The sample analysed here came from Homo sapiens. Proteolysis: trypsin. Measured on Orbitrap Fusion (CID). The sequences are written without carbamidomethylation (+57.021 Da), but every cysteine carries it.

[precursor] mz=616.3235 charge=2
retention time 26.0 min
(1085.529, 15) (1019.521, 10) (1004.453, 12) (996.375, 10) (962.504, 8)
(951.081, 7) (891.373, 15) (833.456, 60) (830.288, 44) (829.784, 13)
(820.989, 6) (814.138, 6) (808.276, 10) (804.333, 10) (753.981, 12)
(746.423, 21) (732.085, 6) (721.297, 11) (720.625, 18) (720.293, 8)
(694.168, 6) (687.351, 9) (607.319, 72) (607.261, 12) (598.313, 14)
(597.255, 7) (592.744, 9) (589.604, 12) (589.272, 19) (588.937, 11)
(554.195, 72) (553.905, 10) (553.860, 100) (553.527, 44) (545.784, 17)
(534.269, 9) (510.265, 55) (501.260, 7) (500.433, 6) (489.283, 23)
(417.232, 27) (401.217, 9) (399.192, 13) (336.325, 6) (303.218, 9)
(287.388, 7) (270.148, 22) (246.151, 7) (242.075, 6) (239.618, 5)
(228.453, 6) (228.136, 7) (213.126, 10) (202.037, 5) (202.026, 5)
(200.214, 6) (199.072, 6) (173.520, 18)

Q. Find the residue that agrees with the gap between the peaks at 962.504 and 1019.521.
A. The spacing comes out at 57.017. That corresponds to glycine (G), residue mass 57.021.

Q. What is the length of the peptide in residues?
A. It has 11 residues.

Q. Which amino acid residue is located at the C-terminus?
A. Residue: lysine (K).

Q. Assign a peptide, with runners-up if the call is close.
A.
1. [Formyl]-LAGESESNLRK (prob. 85%)

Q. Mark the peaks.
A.
prec-H2O++ 607.319
y_7+ 833.456
y_9++ 510.265
y_7++ 417.232
b_3+ 270.148
y_6+ 746.423
y_10++ 545.784
b_10+ 1085.529
b_4+ 399.192
y_9+ 1019.521
b_2+ 213.126
y_2+ 303.218
b_10-H2O++ 534.269
y_8+ 962.504
b_6-H2O+ 597.255
y_9-H2O++ 501.260